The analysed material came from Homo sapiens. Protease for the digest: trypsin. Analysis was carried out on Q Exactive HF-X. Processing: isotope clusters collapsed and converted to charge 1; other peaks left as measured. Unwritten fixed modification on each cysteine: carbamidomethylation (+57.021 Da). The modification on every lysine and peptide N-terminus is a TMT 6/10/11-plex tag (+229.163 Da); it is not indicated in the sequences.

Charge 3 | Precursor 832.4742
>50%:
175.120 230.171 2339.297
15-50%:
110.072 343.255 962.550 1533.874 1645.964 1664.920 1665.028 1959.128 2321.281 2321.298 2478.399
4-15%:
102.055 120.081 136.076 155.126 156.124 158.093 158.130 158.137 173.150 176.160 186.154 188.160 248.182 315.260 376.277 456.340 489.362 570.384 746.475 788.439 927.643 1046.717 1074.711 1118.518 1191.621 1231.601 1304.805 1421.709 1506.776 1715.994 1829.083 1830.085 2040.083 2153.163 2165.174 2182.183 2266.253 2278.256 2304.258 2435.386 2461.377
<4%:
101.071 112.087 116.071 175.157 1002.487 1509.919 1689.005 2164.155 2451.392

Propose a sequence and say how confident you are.
LLNKFTENDSEKVDR
Conf.: 0.99
Other possibilities: -

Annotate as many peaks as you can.
175.120 y1 +R; 746.475 y4 +KVD; 962.550 y6 +SE; 1191.621 y8 +ND; 1421.709 y10 +TE; 2040.083 y13 +NKF; 2153.163 y14 +L; 343.255 b1 +L; 456.340 b2 +L; 570.384 b3 +N; 927.643 b4 +K; 1074.711 b5 +F; 1304.805 b7 +TE; 1533.874 b9 +ND; 2321.298 b14; 158.093 y1-NH3; 2304.258 b14-NH3; 315.260 a1; 1046.717 a5; 102.055 immonium E; 112.087 immonium R-NH3; 120.081 immonium F; 230.171 whole tag